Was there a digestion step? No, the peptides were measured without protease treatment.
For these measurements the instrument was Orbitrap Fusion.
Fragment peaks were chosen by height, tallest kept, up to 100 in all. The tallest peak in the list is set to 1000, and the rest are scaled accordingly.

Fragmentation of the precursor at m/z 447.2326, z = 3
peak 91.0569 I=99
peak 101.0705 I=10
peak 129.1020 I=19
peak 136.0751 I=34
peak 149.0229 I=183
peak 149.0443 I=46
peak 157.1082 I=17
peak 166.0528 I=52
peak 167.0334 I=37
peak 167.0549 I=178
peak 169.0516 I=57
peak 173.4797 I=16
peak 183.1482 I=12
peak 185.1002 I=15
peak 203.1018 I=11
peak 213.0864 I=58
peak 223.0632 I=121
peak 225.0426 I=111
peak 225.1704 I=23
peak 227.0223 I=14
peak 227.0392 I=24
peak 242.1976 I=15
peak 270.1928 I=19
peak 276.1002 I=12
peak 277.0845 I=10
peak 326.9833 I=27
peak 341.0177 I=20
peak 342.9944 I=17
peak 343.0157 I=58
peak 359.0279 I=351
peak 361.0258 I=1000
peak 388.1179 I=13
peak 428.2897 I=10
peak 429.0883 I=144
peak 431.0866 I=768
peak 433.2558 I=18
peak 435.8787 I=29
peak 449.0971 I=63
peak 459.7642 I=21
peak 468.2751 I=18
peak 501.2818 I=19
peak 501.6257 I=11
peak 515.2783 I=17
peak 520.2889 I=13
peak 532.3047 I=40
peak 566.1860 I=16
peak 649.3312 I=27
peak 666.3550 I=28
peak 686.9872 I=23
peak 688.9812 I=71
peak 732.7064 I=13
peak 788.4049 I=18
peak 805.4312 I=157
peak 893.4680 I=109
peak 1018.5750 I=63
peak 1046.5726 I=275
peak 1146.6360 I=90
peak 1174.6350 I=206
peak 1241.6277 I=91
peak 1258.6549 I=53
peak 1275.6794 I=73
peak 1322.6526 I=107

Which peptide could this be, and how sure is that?
RLYSERIQQM(ox)
Confidence: 99%

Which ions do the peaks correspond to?
imm Q 101.07, imm Y 136.08, y1 166.05, a2 242.20, b2 270.19, y2-H2O 276.10, y2-NH3 277.08, b3 433.26, b7++ 459.76, b8-NH3++ 515.28, b4 520.29, b5 649.33, b6-NH3 788.40, b6 805.43, a8 1018.58, b8 1046.57, a9 1146.64, b9 1174.64

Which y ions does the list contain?
y1.

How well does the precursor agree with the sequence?
Since the calculated m/z is 447.2311, the error works out to +3.4 ppm.